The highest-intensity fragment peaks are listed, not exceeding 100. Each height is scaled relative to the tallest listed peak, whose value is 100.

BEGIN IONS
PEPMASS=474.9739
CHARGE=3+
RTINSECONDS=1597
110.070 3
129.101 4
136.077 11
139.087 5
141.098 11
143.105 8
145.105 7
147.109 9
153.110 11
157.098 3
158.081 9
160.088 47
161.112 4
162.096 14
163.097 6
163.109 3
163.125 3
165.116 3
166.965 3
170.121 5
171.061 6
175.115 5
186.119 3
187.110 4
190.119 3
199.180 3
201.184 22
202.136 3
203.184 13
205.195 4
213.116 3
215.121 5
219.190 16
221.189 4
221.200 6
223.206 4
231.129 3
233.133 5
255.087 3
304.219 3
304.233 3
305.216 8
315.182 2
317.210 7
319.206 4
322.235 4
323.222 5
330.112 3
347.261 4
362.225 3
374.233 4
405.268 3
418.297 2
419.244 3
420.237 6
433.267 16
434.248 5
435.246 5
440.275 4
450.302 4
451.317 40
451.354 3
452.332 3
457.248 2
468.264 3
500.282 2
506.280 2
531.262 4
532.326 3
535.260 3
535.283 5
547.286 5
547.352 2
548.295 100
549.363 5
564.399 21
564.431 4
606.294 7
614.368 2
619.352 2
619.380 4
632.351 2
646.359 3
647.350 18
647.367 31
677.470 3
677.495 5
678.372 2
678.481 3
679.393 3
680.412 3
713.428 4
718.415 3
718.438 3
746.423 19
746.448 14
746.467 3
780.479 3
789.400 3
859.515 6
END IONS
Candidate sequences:
1. [iTRAQ8plex]-QDVVLIK[iTRAQ8plex] 0.98
PTMs: an iTRAQ 8-plex tag on the N-terminus and an iTRAQ 8-plex tag on K7
Formula: C51[13C]14H115N15[15N]2O17
Theoretical neutral mass: 1421.9067 Da
Mass error: -4.8 ppm
Intensity explained: 34%
Cleavages seen: 6 of 6
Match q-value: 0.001
Measured neutral mass: 1421.900 Da
Stretches of unproven order: none
Marked peaks: 405.268 (a1), 433.267 (b1), 451.317 (y1), 531.262 (b2-NH3), 548.295 (b2), 564.399 (y2), 619.380 (a3), 647.367 (b3), 677.495 (y3), 718.438 (a4), 746.423 (b4), 859.515 (b5)

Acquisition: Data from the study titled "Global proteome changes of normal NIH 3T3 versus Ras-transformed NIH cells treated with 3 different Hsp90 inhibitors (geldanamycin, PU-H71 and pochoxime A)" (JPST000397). Taxon: Mus musculus. Experimental condition: material: cultured fibroblast cells; time: 24 h treatment; medium: DMEM with 10% fetal bovine serum; mixed in run: normal NIH-3T3 and Ras-transformed NIH-3T3 cells treated with vehicle (DMSO), geldanamycin, PU-H71 or pochoxime A. Proteolysis was carried out with trypsin. Measured on TripleTOF 5600.